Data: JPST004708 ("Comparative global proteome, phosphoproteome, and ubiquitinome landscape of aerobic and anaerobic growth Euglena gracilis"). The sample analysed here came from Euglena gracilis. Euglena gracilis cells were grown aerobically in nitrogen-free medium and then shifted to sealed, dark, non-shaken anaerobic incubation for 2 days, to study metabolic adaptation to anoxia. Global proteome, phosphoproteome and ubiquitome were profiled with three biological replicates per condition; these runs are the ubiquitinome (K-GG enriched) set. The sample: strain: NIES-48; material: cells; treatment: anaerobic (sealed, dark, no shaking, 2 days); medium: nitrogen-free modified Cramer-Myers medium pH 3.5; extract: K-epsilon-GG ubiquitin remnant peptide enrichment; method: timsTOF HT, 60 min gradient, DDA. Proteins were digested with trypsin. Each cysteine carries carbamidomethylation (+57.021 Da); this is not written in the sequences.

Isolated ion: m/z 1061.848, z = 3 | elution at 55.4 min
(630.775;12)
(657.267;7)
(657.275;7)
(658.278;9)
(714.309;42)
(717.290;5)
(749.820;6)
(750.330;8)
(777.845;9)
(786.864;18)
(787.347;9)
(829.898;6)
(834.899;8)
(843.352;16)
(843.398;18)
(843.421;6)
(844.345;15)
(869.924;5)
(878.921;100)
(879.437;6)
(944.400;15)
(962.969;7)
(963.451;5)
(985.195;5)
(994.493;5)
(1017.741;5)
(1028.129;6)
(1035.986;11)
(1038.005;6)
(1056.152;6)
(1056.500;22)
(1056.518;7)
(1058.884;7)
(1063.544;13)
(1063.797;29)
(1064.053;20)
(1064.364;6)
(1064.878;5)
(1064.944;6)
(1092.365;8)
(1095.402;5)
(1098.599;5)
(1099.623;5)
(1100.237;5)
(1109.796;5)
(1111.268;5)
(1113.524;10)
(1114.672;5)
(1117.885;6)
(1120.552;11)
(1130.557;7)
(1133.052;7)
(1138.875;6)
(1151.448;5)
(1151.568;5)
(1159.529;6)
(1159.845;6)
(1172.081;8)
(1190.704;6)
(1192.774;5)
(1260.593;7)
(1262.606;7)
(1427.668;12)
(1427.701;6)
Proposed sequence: TQSEDRPLWFPNTLAPSWLTGEYFGDR
How sure: 90%
Alternatives: none found
Elemental formula: C146H207N37O44
Calculated mass: 3182.5098 Da
Bond coverage: 9 of 26
Measured neutral mass: 3182.522 Da
Order not fixed by the main ion series: T1-R6, P7-W9, P11-T13, P16-L19, G21-E22, Y23-R27
Peak annotations: {"y5": 657.28, "y7": 843.35, "y8": 944.40, "y12": 1427.67, "y12++": 714.31, "y13++": 749.82, "y18++": 1035.99, "b6": 717.29, "b9": 1113.52, "b10": 1260.59, "b10++": 630.78, "b13++": 786.86, "b14++": 843.42, "b15++": 878.92, "b19++": 1120.55, "b13-H2O++": 777.85, "b14-NH3++": 834.90, "b15-H2O++": 869.92, "precursor-NH3+++": 1056.15, "y13++ M+1": 750.33, "y7 M+1": 844.35, "b15++ M+1": 879.44, "precursor-NH3+++ M+1": 1056.50}